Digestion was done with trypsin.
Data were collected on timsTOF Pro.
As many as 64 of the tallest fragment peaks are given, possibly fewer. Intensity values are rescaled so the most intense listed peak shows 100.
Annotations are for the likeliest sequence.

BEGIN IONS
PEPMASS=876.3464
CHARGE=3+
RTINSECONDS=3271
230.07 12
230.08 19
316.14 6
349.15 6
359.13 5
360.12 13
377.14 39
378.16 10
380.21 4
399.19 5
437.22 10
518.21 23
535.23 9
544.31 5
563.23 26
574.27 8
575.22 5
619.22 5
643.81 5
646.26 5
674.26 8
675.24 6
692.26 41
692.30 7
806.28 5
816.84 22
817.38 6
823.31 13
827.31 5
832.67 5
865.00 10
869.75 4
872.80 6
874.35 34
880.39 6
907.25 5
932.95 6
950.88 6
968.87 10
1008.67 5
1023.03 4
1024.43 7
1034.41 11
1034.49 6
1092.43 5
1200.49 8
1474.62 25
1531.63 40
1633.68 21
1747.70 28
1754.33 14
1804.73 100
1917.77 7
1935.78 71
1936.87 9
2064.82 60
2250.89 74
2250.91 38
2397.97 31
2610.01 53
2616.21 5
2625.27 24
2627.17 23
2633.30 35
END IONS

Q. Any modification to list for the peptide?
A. Yes, carbamidomethylation on C12 and carbamidomethylation on C15.

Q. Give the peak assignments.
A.
mz,ion
437.22,y3 +FDR
574.27,y4 +H
1474.62,y12
1531.63,y13 +G
816.84,y14^2+ +T
1747.70,y15 +D
874.35,y15^2+
1804.73,y16 +G
1935.78,y17 +M
2064.82,y18 +E
2250.89,y19 +W
2397.97,y20 +F
230.07,b2 +DN
377.14,b3 +F
563.23,b4 +W
692.26,b5 +E
823.31,b6 +M
1200.49,y10-NH3
1917.77,y17-H2O
359.13,b3-H2O
360.12,b3-NH3
674.26,b5-H2O
675.24,b5-NH3
806.28,b6-NH3
349.15,a3
535.23,a4

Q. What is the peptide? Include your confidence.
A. DNFWEMGDTGPC(cam)GPC(cam)SEIHFDR
Chance of being right: 99%
Runners-up: -

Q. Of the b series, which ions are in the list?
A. b2, b3, b4, b5 and b6.

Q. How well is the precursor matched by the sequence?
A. The m/z should be 876.3510 in theory, so the error is -5.2 ppm.

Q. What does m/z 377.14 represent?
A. m/z 377.14 is identified as b3, representing the first 3 residues (DNF), charge 1+.